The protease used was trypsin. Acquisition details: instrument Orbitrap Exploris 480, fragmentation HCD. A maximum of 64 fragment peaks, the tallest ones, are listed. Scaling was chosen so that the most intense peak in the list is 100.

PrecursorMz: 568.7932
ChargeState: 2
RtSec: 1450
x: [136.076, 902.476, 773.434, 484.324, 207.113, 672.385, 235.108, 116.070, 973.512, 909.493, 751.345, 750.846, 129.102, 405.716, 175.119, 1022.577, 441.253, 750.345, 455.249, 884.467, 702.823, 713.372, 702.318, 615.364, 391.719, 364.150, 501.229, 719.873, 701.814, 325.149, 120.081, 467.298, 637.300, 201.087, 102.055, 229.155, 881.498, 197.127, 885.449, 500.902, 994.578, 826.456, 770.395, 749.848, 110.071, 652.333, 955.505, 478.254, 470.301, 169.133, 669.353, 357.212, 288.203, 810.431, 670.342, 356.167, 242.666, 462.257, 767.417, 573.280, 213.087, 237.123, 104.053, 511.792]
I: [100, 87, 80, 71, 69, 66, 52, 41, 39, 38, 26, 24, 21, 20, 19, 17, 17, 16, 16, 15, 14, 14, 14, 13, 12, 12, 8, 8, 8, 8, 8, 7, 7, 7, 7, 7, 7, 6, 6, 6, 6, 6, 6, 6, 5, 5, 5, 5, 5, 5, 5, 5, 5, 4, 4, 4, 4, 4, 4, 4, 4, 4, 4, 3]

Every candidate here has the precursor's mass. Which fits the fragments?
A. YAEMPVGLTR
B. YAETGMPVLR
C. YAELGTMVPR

Result: B, YAETGMPVLR. Number of matched b and y ions: 6 for A, 10 for B and 6 for C.

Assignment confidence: near certain
Peak annotations:
136.08	immonium Y
902.48	y8
773.43	y7
484.32	y4
207.11	a2
672.39	y6
235.11	b2
973.51	y9
175.12	y1
441.25	internal-MPVL
884.47	y8-H2O
615.36	y5
364.15	b3
467.30	y4-NH3
201.09	internal-AE
102.06	immonium E
197.13	internal-PV
885.45	y8-NH3
955.51	y9-H2O
478.25	y9-H2O++
169.13	internal-PV-CO
288.20	y2
104.05	immonium M